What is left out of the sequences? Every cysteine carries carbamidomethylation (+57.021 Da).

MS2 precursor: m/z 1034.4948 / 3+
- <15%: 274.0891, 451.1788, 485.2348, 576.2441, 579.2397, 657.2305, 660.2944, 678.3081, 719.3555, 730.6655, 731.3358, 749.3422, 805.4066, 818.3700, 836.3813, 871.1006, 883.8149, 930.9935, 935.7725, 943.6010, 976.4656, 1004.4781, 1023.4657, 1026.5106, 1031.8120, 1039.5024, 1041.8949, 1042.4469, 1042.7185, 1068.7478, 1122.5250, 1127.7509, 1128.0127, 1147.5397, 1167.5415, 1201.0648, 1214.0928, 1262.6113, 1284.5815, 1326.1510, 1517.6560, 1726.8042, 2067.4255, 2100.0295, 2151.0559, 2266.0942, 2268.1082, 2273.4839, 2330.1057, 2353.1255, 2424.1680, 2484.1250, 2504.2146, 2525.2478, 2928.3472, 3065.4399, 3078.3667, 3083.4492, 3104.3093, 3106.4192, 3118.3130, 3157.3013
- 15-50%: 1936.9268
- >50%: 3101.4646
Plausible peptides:
  SEFSQVASN[Deamidated]TIPLPLPQPNTCKDN[Deamidated]GPCK	0.85
Modifications: deamidation on N9 and deamidation on N24
Molecular formula: C132H209N35O47S2
Calculated mass: 3100.4482 Da
Backbone bonds with an ion: 10 of 27
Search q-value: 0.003
Organism: Homo sapiens
What each peak is: b4 (451.1788), y5 (576.2441), b5 (579.2397), b6-H2O (660.2944), b6 (678.3081), b7-H2O (731.3358), b7 (749.3422), b8-H2O (818.3700), b8 (836.3813), b11-H2O (1147.5397), b12 (1262.6113), y24^2+ (1326.1510), y15 (1726.8042), y17 (1936.9268), y19 (2151.0559), y20 (2266.0942), y21 (2353.1255), y22 (2424.1680), p (3101.4646)

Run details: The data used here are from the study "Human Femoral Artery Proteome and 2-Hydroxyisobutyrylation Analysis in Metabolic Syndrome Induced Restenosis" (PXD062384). organism=Homo sapiens. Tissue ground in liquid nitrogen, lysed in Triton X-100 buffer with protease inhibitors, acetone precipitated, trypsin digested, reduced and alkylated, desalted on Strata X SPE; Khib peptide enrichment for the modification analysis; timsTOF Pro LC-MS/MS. Peptides were generated by digestion with trypsin. Instrument used: timsTOF Pro. These are deconvoluted peaks, so an ion of higher charge, the precursor included, can appear at its 1+ m/z.